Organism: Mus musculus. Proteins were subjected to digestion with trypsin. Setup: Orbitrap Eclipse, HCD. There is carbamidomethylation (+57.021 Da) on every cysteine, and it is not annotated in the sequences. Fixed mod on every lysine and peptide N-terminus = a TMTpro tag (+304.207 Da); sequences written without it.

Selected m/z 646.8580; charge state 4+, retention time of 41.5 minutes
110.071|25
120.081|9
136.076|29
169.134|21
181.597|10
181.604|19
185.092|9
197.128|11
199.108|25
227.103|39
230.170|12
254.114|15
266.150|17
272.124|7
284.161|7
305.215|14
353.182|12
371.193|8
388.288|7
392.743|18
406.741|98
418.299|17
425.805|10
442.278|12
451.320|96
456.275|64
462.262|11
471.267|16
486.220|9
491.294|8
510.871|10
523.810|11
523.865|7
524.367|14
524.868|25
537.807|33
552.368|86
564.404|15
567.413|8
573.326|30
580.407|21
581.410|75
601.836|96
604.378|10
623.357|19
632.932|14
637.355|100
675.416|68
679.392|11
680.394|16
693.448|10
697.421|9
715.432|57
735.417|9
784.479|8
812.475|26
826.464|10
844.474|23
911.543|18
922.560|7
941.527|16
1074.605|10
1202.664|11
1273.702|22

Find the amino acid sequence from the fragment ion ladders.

Given a precursor m/z of 646.8580 and a charge of 4+, the neutral mass equals 2583.403 Da.

y series from the C-terminal end, starting value H2O + H+ (19.018):
y1 451.320: +432.302 = K(+304.21)
y2 552.368: +101.048 = T
y3 715.432: +163.064 = Y
y4 844.474: +129.042 = E
y5 941.527: +97.053 = P
From the last y ion up to MH+: 1642.88 = unidentified residues

b series, N-terminal end first, starting from the mass of a proton (1.007):
b1 418.299: +417.292 = L/I with the terminal +304.21
b2 604.378: +186.079 = W
b3 675.416: +71.038 = A
b4 812.475: +137.059 = H
b5 911.543: +99.068 = V
b6 1074.605: +163.062 = Y
b 1202.664: +128.059 = possibly Q, or A + G
b 1273.702: +71.038 = A

Given the precursor mass, the b ion at 1273.702 and the y ion at 941.527 break bonds that are 370.19 apart: unidentified residues

Sequence with mass gaps: LWAHVY<gap 128.059>A<gap 370.19>PEYTK. L = Leu or Ile.

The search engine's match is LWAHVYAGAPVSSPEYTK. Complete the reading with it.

128.059 Da is AG, whose residues add up to 128.059.
370.19 Da is PVSS, whose residues add up to 370.185.
Its calculated mass is 2583.398 Da, and the precursor gives 2583.403.

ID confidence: near certain
Matched peaks: 110.071 H immonium, 136.076 Y immonium, 169.134 PV-28 internal, 185.092 SP internal, 197.128 PV internal, 199.108 PE-28 internal, 227.103 PE internal, 254.114 SSP-18 internal, 266.150 PVS-18 internal, 272.124 SSP internal, 284.161 PVS internal, 305.215 whole tag, 371.193 PVSS internal, 406.741 b4^2, 418.299 b1, 451.320 y1, 456.275 b5^2, 462.262 y5-18^2, 471.267 y5^2, 537.807 b6^2, 552.368 y2, 573.326 b7^2, 601.836 b8^2, 604.378 b2, 637.355 b9^2, 675.416 b3, 697.421 y3-18, 715.432 y3, 735.417 b11^2, 784.479 a4, 812.475 b4, 826.464 y4-18, 844.474 y4, 911.543 b5, 941.527 y5, 1074.605 b6, 1202.664 b8, 1273.702 b9